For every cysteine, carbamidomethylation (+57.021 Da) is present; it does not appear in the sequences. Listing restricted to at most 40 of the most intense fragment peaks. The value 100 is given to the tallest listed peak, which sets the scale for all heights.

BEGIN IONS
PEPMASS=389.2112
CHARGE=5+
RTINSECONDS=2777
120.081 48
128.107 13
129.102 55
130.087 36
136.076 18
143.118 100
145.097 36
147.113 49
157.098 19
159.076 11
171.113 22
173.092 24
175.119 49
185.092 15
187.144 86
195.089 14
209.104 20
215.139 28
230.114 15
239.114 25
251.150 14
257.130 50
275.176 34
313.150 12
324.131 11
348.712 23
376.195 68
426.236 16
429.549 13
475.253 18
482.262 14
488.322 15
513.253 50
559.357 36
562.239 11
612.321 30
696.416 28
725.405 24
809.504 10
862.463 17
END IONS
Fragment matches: 175.119 -> y1 +R | 376.195 -> y4 +GGS | 513.253 -> y5 +H | 257.130 -> y5²⁺ | 612.321 -> y6 +V | 725.405 -> y7 +L | 862.463 -> y8 +H | 482.262 -> y9²⁺ +T | 429.549 -> y12³⁺ +DAH | 215.139 -> b2 +TI | 426.236 -> b5-H2O | 187.144 -> a2 | 230.114 -> internal TAG | 324.131 -> internal DAH
Putative IDs:
  TITAGLVDAHTHLVHGGSR: 0.99
Chemical formula: C83H136N28O26
Monoisotopic mass: 1941.0181 Da
Matched intensity: 40%
Backbone bonds with an ion: 9 of 18
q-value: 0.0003
From protein: Imidazolonepropionase (hutI, Q73RN8)
Taxon: Treponema denticola
Order taken from the database: T1-I2, T3-V7, D8-H10, G16-S18
Probable second peptide in the scan: AVSPLHATVLR, charge 3, m/z 388.57; its peaks: 171.113 -> b2 | 488.322 -> y4 | 559.357 -> y5 | 696.416 -> y6 | 809.504 -> y7

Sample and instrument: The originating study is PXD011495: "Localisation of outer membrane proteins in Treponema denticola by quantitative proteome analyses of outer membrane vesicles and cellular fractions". The sample is from Treponema denticola ATCC 35405. Conditions of this sample: strain: ATCC 35405. Protease: trypsin. Instrument and fragmentation method: Q Exactive, HCD.